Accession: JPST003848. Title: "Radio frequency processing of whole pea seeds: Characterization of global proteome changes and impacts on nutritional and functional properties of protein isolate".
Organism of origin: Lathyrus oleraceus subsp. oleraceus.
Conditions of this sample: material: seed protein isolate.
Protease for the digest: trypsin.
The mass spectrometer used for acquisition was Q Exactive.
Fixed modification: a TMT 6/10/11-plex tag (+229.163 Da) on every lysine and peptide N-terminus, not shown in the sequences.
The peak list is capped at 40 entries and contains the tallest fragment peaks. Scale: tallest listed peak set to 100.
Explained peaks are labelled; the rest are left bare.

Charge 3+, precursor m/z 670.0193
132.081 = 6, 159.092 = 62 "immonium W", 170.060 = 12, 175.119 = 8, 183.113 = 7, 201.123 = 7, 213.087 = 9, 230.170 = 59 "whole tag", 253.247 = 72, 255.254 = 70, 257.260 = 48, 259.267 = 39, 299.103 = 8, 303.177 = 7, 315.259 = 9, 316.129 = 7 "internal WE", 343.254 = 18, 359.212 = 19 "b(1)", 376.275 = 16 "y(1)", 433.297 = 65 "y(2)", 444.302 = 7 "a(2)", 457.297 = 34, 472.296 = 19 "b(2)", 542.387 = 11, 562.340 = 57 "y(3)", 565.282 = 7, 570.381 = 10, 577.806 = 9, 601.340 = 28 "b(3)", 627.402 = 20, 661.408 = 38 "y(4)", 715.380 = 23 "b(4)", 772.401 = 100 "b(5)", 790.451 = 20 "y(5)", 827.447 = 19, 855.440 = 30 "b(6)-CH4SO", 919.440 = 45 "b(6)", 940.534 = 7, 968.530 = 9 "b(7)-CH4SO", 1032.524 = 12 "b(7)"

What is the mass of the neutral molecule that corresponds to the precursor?
Neutral mass: 2007.036 Da; formula: (m/z − 1.00728) × 3.

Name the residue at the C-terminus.
The residue is lysine (K).

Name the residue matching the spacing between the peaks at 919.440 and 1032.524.
Spacing 113.084 -> leucine or isoleucine (L/I), residue mass 113.084.

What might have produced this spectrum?
EIENGM[+15.9949]LWEVEGK
Certainty: 99%

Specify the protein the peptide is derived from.
Translationally-controlled tumor protein homolog (TCTP, P50906, Pisum sativum), residues 22 to 34 (other genes whose proteins hold it: 1).